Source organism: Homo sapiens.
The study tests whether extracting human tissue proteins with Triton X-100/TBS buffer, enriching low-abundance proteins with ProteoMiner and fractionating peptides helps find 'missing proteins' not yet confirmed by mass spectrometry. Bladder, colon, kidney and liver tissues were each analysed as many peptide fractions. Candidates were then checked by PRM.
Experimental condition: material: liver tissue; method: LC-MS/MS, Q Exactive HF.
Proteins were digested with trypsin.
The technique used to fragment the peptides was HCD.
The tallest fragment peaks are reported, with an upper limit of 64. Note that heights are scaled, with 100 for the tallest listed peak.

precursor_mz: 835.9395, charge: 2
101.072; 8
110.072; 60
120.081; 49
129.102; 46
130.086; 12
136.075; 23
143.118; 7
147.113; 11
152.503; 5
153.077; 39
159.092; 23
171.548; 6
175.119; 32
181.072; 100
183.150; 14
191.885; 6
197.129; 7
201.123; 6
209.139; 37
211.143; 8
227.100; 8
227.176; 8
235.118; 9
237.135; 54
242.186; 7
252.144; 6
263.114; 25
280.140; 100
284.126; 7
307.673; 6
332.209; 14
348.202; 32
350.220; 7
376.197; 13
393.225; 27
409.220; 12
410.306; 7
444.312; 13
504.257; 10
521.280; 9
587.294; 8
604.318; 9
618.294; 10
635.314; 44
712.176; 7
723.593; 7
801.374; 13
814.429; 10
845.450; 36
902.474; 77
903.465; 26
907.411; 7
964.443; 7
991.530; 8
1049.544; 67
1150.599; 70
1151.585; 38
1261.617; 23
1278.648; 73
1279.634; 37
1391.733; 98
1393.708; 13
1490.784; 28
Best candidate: (carb)-HVLQTFGPIPEFSR (99%)
Mods: carbamylation on the N-terminus
Formula: C77H115N21O21
Intensity explained: 62%
Backbone bonds with an ion: 10 of 13
Protein match: Lambda-crystallin homolog (CRYL1, Q9Y2S2)
Protein's organism: Homo sapiens
Measured neutral mass: 1669.864 Da
Peak labels: immonium Q 101.072, immonium H 110.072, immonium F 120.081, a1 153.077, y1 175.119, b1 181.072, internal PI-CO 183.150, internal PI 211.143, a2 252.144, b2 280.140, b3 393.225, y3 409.220, b4-NH3 504.257, b4 521.280, b5-H2O 604.318, y5-NH3 618.294, y5 635.314, y7 845.450, y8 902.474, y9 1049.544, y10 1150.599, y11-NH3 1261.617, y11 1278.648, y12 1391.733